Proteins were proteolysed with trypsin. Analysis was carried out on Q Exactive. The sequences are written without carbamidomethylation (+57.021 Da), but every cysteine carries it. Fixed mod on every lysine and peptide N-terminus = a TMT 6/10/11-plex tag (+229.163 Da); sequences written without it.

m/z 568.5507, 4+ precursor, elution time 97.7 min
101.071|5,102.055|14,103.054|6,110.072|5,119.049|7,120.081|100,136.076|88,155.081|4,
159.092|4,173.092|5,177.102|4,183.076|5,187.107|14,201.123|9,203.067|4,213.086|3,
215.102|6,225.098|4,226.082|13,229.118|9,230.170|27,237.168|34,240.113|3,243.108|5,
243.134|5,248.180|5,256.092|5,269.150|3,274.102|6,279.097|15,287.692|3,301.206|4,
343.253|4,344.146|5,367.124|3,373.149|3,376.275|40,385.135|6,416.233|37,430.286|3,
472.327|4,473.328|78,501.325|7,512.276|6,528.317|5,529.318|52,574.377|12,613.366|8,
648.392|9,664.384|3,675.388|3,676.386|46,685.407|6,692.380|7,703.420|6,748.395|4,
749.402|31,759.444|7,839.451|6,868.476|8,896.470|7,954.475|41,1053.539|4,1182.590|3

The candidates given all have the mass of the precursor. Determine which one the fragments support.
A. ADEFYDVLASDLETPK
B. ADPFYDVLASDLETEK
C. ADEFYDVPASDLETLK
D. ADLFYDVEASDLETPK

Choose D, ADLFYDVEASDLETPK. Match counts for b and y ions: 9 for A, 3 for B, 3 for C and 14 for D.

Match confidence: 0.99
Fragment ions:
immonium E: 102.06
immonium F: 120.08
immonium Y: 136.08
int(DV-CO): 187.11
int(DL-CO): 201.12
int(SD): 203.07
int(DV): 215.10
int(DL): 229.12
tag ion: 230.17
y2^2+: 237.17
int(LE): 243.13
int(ASD-H2O): 256.09
int(ASD): 274.10
int(YD): 279.10
y3^2+: 287.69
b1: 301.21
int(DVE): 344.15
y1: 376.28
b2: 416.23
y2: 473.33
a3: 501.33
b3: 529.32
y3: 574.38
a4: 648.39
b4: 676.39
y4-H2O: 685.41
y4: 703.42
b5: 839.45
b6: 954.48
b7: 1053.54
b8: 1182.59